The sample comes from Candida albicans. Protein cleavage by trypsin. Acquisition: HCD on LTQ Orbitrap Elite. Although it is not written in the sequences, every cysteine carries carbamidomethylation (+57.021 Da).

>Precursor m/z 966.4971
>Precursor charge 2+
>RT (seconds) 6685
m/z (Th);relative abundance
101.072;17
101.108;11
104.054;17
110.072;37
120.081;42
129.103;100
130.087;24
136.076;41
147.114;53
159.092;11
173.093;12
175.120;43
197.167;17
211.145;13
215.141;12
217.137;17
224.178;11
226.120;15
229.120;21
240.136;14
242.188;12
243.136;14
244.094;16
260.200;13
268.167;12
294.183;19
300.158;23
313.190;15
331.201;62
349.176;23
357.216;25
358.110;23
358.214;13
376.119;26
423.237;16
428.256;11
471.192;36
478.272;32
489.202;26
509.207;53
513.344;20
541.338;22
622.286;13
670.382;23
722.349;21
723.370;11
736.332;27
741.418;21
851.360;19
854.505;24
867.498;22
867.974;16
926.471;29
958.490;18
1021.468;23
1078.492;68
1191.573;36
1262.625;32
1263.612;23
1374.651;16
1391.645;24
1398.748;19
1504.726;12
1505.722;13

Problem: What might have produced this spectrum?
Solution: KLDALEALGGIDNICSDK
Confidence: 99%

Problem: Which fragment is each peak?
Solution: 101.108 a_1, 129.103 y_1-H2O, 130.087 y_1-NH3, 147.114 y_1, 224.178 b_2-H2O, 242.188 b_2, 300.158 internal LDA, 349.176 y_3, 357.216 b_3, 428.256 b_4, 509.207 y_4, 513.344 a_5, 541.338 b_5, 622.286 y_5, 670.382 b_6, 736.332 y_6, 741.418 b_7, 851.360 y_7, 854.505 b_8, 1021.468 y_9, 1078.492 y_10, 1191.573 y_11, 1262.625 y_12, 1391.645 y_13, 1504.726 y_14, 1505.722 y_14 iso1